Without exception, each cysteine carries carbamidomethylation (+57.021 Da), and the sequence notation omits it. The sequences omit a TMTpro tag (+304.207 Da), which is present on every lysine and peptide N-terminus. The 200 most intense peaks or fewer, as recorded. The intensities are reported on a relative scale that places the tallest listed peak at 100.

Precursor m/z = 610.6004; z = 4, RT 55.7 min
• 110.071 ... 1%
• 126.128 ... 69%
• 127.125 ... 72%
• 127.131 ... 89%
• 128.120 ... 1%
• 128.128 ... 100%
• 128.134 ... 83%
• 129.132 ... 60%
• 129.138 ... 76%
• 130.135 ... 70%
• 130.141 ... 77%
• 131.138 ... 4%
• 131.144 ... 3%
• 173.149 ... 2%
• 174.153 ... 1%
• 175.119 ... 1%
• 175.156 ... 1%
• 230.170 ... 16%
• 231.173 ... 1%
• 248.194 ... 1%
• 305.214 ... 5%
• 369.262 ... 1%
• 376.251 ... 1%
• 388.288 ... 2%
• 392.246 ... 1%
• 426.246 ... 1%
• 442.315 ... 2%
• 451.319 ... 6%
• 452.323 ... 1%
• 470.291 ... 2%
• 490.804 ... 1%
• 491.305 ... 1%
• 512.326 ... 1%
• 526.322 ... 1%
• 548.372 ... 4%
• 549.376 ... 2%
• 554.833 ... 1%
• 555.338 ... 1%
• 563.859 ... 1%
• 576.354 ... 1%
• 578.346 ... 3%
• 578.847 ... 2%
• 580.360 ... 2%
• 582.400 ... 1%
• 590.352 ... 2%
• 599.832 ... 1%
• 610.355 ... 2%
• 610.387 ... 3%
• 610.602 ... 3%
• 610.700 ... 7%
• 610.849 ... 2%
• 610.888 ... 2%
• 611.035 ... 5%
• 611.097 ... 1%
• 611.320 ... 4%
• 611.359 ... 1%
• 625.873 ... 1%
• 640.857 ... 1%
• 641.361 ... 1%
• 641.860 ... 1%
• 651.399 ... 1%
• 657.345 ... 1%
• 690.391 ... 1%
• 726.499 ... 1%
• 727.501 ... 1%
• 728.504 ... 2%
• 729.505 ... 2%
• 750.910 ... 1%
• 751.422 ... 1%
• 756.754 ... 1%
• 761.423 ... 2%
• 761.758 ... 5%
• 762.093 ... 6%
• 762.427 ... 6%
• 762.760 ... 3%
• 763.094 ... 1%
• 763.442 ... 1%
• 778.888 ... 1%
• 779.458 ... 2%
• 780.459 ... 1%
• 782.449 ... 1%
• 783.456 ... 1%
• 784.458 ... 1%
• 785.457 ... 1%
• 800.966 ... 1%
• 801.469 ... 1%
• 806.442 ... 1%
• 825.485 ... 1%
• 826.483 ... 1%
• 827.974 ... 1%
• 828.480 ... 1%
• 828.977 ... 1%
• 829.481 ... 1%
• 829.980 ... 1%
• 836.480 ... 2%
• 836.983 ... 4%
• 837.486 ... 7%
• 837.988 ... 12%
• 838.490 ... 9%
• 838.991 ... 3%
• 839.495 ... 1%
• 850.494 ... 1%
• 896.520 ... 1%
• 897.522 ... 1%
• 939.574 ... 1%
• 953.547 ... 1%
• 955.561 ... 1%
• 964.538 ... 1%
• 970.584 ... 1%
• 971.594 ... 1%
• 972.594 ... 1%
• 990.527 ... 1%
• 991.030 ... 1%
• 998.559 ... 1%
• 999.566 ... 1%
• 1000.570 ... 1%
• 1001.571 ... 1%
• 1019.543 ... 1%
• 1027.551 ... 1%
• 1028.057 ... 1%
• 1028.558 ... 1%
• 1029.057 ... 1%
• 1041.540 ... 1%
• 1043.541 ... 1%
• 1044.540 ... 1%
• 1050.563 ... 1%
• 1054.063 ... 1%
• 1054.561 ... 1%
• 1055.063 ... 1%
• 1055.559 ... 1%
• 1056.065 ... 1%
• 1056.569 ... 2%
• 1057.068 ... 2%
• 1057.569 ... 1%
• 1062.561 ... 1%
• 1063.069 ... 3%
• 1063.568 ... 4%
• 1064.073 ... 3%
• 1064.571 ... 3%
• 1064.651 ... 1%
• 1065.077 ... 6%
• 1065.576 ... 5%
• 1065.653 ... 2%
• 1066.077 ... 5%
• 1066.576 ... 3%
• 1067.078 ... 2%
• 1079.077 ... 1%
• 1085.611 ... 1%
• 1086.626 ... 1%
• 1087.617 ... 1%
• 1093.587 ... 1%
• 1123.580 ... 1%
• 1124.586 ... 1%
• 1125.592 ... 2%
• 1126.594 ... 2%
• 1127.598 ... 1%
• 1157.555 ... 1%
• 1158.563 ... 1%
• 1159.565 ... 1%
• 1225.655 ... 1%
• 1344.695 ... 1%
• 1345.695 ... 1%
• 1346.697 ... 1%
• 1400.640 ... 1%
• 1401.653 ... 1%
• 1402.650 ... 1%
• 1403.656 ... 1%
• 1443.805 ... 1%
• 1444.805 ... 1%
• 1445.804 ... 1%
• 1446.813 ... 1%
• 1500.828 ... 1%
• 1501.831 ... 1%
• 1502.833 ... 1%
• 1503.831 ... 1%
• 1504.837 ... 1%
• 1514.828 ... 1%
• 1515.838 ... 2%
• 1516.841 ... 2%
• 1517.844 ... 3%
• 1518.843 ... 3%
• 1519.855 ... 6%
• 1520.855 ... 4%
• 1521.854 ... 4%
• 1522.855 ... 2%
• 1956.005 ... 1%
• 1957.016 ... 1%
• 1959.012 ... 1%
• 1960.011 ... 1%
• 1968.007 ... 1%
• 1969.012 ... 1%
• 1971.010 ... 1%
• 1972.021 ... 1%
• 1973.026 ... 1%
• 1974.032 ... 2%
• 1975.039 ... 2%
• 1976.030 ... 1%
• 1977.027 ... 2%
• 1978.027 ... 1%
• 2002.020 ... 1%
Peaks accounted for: 451.319: y(1) +K, 442.315: y(2)++ +K, 563.859: y(4)++ +QD, 1443.805: y(7) +SDD, 1500.828: y(8) +G, 750.910: y(8)++, 392.246: b(1) +S, 939.574: b(3) +KN(+0.98), 470.291: b(3)++, 599.832: b(6)++ +GSD, 657.345: b(7)++ +D, 778.888: b(9)++ +QD, 610.602: prec++++, 305.214: whole tag, 126.128: tag reporter, 127.125: tag reporter, 127.131: tag reporter, 128.128: tag reporter, 128.134: tag reporter, 129.132: tag reporter, 129.138: tag reporter, 130.135: tag reporter, 130.141: tag reporter, 131.138: tag reporter, 131.144: tag reporter, 452.323: y(1) isotope, 610.849: prec++++ isotope, 611.097: prec++++ 2nd isotope, 1444.805: y(7) isotope, 1445.804: y(7) 2nd isotope, 1446.813: y(7) 3rd isotope, 1501.831: y(8) isotope, 1502.833: y(8) 2nd isotope, 1503.831: y(8) 3rd isotope
Assignment: SKN(+0.98)GSDDQDKK [75%] / something else [25%]
Neutral mass: 2438.372 Da

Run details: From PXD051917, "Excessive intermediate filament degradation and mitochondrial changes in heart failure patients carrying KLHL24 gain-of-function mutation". Species: Homo sapiens. The proteins underwent trypsin digestion. Run on Orbitrap Exploris 480, fragmented with HCD.